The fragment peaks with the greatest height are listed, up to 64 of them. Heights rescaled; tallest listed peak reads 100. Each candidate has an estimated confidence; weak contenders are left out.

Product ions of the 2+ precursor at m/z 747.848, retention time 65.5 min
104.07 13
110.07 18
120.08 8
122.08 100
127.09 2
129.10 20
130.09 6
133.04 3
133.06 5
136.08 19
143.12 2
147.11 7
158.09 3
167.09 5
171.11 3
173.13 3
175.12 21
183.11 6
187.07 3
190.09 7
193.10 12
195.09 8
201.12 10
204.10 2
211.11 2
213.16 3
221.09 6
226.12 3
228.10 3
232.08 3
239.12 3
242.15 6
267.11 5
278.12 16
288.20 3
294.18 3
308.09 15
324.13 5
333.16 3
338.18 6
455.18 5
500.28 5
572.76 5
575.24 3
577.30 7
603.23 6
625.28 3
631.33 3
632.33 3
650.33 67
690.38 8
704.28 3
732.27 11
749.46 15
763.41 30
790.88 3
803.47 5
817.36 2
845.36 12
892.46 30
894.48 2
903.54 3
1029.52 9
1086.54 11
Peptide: GYGMGHELPTNYR
Assignment confidence: 0.99
PTMs: none
Theoretical neutral mass: 1493.6721 Da
Share of listed intensity explained: 50%
Bonds covered: 9 of 12
Protein's organism: Ixodes scapularis
Fragment matches:
immonium H 110.07
immonium Y 136.08
y1-NH3 158.09
int(GH-CO) 167.09
y1 175.12
a2 193.10
int(GH) 195.09
b2 221.09
int(HE-CO) 239.12
int(HE) 267.11
b3 278.12
int(GHE) 324.13
y2 338.18
a6 575.24
b6 603.23
y5-H2O 632.33
y5 650.33
b7 732.27
y6 763.41
b8 845.36
y7 892.46
y8 1029.52
y9 1086.54

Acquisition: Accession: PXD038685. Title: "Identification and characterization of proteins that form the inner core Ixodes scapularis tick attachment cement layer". The study covers Ixodes scapularis and Oryctolagus cuniculus. The digest was prepared with trypsin. Spectra were acquired on Q Exactive HF.